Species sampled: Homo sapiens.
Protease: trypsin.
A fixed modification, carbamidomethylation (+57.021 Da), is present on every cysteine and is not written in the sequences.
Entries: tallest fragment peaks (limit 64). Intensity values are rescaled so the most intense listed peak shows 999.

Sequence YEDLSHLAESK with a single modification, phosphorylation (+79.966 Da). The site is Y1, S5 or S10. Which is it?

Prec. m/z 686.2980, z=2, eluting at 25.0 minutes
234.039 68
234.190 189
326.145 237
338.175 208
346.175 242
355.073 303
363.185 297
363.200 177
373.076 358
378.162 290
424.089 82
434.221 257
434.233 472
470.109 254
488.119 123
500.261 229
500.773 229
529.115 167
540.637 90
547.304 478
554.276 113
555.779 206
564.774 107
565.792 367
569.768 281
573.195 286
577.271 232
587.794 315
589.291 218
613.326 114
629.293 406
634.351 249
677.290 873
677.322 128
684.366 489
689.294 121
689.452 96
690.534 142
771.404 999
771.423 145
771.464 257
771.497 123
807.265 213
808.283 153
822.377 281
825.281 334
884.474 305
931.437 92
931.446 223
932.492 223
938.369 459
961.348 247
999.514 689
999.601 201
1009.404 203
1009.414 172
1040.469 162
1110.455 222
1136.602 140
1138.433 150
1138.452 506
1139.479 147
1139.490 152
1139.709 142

Site assignment: Y1 (Y[+79.9663]EDLSHLAESK). b2 at 373.076, y7 at 771.404 and y9 at 999.514 can be matched with the modification on Y1, but not with it on S5. For y7 at 771.404, y9 at 999.514 and b9 at 1138.452, Y1 gives a match and placement on S10 gives none.

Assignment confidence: very strong, 99%
Interpreted peaks: 363.185 = y3 | 434.221 = y4 | 547.304 = y5 | 684.366 = y6 | 771.404 = y7 | 884.474 = y8 | 999.514 = y9 | 500.261 = y9^2 | 564.774 = y10^2 | 373.076 = b2 | 825.281 = b6 | 938.369 = b7 | 1009.404 = b8 | 1138.452 = b9 | 434.233 = y8-NH3^2 | 555.779 = y10-H2O^2 | 355.073 = b2-H2O | 807.265 = b6-H2O | 1110.455 = a9 | 677.290 = prec-H2O^2